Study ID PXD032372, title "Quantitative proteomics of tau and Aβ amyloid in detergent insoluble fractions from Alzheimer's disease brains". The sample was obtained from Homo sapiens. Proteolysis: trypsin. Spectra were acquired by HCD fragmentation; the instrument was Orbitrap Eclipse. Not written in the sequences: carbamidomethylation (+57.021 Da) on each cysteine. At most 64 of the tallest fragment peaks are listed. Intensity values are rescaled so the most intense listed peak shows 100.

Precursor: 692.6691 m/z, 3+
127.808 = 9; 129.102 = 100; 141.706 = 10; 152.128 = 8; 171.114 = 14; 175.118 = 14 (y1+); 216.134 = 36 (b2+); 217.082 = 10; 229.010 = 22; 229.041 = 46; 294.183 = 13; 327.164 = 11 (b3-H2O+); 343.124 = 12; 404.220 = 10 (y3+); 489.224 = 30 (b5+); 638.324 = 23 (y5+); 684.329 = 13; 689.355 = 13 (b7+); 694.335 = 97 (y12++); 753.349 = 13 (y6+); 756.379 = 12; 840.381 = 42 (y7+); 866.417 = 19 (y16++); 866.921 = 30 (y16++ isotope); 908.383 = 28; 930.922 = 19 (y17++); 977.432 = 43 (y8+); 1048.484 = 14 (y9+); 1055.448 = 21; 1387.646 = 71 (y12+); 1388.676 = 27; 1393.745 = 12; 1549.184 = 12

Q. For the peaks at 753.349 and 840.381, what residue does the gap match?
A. A gap of 87.032 fits serine (S), residue mass 87.032.

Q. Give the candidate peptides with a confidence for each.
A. {"SKEGSSIPELAHSDAYQTR": "99%"}

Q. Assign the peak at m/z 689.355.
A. m/z 689.355 is b7+: the first 7 residues (SKEGSSI), charge 1+.

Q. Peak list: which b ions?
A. b2, b5 and b7.

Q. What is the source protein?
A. A-kinase anchor protein 9 (AKAP9, Q99996), residues 2880 to 2898.

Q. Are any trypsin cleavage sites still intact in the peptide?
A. The missed-cleavage count is 1, with no cut after K2.